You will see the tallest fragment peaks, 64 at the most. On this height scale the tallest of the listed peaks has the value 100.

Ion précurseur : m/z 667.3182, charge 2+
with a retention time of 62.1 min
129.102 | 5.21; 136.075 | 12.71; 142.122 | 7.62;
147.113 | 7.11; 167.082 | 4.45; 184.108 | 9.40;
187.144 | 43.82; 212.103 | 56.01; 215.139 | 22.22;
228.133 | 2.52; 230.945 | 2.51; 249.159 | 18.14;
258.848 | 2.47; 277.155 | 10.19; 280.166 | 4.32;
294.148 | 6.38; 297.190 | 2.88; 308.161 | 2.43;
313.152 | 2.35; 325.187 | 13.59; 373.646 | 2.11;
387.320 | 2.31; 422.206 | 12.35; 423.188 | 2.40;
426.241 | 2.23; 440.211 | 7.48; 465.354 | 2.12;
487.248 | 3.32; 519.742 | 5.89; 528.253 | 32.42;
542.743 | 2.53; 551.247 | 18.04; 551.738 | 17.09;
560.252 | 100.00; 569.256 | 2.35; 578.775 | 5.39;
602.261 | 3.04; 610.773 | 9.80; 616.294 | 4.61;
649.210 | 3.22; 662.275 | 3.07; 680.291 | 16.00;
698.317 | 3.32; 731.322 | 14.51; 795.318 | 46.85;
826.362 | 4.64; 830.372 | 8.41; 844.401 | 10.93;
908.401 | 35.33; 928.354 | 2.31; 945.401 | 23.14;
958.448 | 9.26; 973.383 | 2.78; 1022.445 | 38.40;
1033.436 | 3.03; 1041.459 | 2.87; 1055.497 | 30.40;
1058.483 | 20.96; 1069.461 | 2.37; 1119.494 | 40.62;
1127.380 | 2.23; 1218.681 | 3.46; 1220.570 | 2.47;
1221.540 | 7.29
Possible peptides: {"ITPNIDEEGAM[+15.9949]K": "99%"}
Modifications: oxidation on M11; Molecular formula: C55H92N14O22S; Precursor mass error: -1.0 ppm; Share of listed intensity explained: 78%; Taxon: Homo sapiens; Residues the ladder does not order: G9-A10
Labelled peaks: 147.113 y1, 294.148 y2, 422.206 y4, 551.247 y5, 680.291 y6, 795.318 y7, 908.401 y8, 1022.445 y9, 1119.494 y10, 560.252 y10^2+, 610.773 y11^2+, 215.139 b2, 129.102 y1-H2O, 487.248 y5-CH4SO, 616.294 y6-CH4SO, 662.275 y6-H2O, 731.322 y7-CH4SO, 844.401 y8-CH4SO, 958.448 y9-CH4SO, 1055.497 y10-CH4SO, 528.253 y10-CH4SO^2+, 551.738 y10-NH3^2+, 578.775 y11-CH4SO^2+, 602.261 y11-NH3^2+, 187.144 a2, 184.108 internal-PN-CO, 212.103 internal-PN, 228.133 internal-NI, 313.152 internal-TPN, 325.187 internal-PNI, 440.211 internal-PNID, 569.256 internal-PNIDE

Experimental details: The sample material stems from Homo sapiens. Digest: trypsin. MS2 fragmentation method: HCD.